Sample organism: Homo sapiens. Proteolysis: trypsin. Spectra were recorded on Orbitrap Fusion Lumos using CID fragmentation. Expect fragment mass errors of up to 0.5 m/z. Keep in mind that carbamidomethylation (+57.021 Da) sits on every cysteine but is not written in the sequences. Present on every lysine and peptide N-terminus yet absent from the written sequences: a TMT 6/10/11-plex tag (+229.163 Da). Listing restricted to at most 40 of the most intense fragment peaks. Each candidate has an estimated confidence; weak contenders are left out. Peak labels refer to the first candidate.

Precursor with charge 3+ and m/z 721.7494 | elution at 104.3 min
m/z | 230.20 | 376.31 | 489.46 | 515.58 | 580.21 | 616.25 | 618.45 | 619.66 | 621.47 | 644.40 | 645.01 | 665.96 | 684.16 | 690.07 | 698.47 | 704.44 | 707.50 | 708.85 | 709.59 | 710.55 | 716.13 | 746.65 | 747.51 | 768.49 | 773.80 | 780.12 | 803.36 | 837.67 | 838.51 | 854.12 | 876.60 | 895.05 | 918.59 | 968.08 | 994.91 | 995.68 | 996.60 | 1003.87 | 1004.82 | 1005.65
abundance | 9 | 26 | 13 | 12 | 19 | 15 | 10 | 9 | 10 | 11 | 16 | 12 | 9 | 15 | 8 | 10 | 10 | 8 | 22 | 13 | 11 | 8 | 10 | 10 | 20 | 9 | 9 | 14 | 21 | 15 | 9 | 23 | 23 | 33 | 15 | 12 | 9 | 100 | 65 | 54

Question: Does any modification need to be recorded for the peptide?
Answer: Negative.

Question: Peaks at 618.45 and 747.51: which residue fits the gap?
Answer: The interval measures 129.06 and matches glutamate (E), residue mass 129.04.

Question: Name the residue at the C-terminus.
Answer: K (lysine).

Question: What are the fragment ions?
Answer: 376.31 is y1 | 489.46 is y2 | 618.45 is y3 | 747.51 is y4 | 876.60 is y5 | 746.65 is y8^2 | 803.36 is y9^2 | 515.58 is b5^2 | 580.21 is b6^2 | 708.85 is b8^2 | 773.80 is b9^2 | 644.40 is b7^2 or a4 | 716.13 is parent-H2O^3

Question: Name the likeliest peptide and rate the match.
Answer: {"VETLKEEEEELK": "high, 99%"}

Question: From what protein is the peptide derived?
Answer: Bargin (BARGIN, Q6ZT62), residues 196 to 207; number of other genes with the same peptide: 1.